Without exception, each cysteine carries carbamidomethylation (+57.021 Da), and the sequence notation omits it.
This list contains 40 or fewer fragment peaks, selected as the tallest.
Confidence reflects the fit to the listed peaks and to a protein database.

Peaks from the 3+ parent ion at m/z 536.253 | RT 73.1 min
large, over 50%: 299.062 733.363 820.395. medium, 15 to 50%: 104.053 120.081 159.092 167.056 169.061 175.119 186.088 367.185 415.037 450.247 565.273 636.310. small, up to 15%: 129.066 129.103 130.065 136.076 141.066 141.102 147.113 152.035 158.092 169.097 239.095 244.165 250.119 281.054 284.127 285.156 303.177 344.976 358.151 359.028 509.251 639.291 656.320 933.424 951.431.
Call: GQLGNWMSPADFQR
How sure: 0.99
Modifications: none | Chemical formula: C70H103N21O21S | Calculated monoisotopic mass: 1605.7358 Da | Bond coverage: 9 of 13 | Protein's organism: Homo sapiens | Measured neutral mass: 1605.737 Da | Residues whose order the peaks leave open: G1-Q2, L3-W6
Peaks accounted for: 104.053 = M immonium, 120.081 = F immonium, 141.102 = int PA-CO, 158.092 = a2+, 159.092 = W immonium, 169.061 = b2-NH3+, 169.097 = int PA, 175.119 = y1+, 186.088 = b2+, 284.127 = int PAD, 285.156 = int LGN, 303.177 = y2+, 358.151 = int GNW, 367.185 = y6++, 450.247 = y3+, 565.273 = y4+, 636.310 = y5+, 639.291 = b6-NH3+, 656.320 = b6+, 733.363 = y6+, 820.395 = y7+, 933.424 = y8-H2O+, 951.431 = y8+

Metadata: Origin (species): Homo sapiens. Conditions of this sample: material: kidney tissue; method: LC-MS/MS, Q Exactive HF. The protease here was trypsin. Ions fragmented via HCD.